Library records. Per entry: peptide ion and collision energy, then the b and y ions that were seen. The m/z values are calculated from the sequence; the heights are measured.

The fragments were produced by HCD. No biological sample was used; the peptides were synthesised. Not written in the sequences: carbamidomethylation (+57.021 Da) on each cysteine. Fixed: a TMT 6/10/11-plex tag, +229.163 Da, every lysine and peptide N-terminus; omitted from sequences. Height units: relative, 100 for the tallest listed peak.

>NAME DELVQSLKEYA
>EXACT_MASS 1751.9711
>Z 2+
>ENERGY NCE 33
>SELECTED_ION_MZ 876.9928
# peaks
253.118   2 [y(2)];
345.197   66 [b(1)];
470.271   1 [y(6)++];
474.240   93 [b(2)];
587.324   80 [b(3)];
686.392   100 [b(4)];
739.419   32 [y(4)];
750.937   66 [b(9)++];
814.451   35 [b(5)];
832.469   29 [b(10)++];
852.503   14 [y(5)];
901.483   22 [b(6)];
939.535   27 [y(6)];
1014.567   10 [b(7)];
1067.593   26 [y(7)];
1166.662   19 [y(8)];
1279.746   9 [y(9)];
1408.788   8 [y(10)]

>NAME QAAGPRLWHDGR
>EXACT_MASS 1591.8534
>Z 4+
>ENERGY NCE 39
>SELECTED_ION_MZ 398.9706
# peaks
175.119   47 [y(1)];
232.140   100 [y(2)];
242.617   9 [y(4)++];
347.167   56 [y(3)];
358.229   54 [b(1)];
405.743   52 [b(6)++];
416.238   4 [b(9)+++];
429.266   50 [b(2)];
462.285   9 [b(7)++];
484.226   12 [y(4)];
500.303   16 [b(3)];
518.775   3 [y(8)++];
547.286   6 [y(9)++];
555.325   11 [b(8)++];
557.324   13 [b(4)];
582.805   3 [y(10)++];
618.323   3 [y(11)++];
654.377   3 [b(5)];
670.306   6 [y(5)];
783.390   3 [y(6)]

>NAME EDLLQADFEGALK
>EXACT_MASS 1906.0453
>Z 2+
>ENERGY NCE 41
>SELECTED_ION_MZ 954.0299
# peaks
359.213   15 [b(1)];
376.276   34 [y(1)];
474.240   100 [b(2)];
489.360   17 [y(2)];
560.397   5 [y(3)];
587.324   41 [b(3)];
617.418   18 [y(4)];
700.408   26 [b(4)];
746.461   5 [y(5)];
828.466   17 [b(5)];
893.529   11 [y(6)];
899.504   5 [b(6)];
1008.556   4 [y(7)];
1014.531   19 [b(7)];
1079.593   4 [y(8)];
1161.599   3 [b(8)];
1207.652   2 [y(9)];
1290.641   3 [b(9)];
1347.663   3 [b(10)];
1418.700   2 [b(11)];
1433.820   1 [y(11)]